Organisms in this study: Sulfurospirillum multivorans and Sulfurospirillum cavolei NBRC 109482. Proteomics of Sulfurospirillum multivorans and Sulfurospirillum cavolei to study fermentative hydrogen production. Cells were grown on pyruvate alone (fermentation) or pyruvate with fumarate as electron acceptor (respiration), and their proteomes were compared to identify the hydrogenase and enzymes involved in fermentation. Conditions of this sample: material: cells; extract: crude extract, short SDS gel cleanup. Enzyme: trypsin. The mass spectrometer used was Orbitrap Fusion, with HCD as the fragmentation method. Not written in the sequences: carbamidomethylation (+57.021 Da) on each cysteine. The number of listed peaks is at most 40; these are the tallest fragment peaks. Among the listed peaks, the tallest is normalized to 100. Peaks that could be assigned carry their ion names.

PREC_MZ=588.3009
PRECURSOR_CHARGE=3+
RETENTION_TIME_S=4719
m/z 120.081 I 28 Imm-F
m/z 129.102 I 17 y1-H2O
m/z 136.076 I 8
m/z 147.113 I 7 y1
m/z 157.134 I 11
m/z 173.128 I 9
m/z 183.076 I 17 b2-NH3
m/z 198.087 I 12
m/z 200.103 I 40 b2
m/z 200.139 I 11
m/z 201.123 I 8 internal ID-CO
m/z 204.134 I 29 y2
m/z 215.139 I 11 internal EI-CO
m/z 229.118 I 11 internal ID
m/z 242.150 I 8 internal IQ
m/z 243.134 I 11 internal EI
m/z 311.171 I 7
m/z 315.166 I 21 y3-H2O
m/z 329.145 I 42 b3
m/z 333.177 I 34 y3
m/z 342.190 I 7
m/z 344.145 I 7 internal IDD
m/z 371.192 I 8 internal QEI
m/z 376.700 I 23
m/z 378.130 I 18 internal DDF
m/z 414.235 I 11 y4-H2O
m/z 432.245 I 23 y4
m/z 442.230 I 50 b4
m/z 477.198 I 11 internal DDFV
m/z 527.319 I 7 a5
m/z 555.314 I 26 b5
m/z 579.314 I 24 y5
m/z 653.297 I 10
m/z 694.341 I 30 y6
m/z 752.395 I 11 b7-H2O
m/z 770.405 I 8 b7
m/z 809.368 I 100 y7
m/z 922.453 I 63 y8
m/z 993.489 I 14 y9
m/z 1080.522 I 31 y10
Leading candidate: AQEIIQSAIDDFVEGK, almost certain
Formula: C77H123N19O28 | Calculated mass: 1761.8785 Da | Bonds covered: 14 of 15 | Protein match: ATP synthase gamma chain (atpG, A0AA86DZ01) | Residues: 155-170 | Neutral mass: 1761.881 Da | Residues the ladder does not order: A1-Q2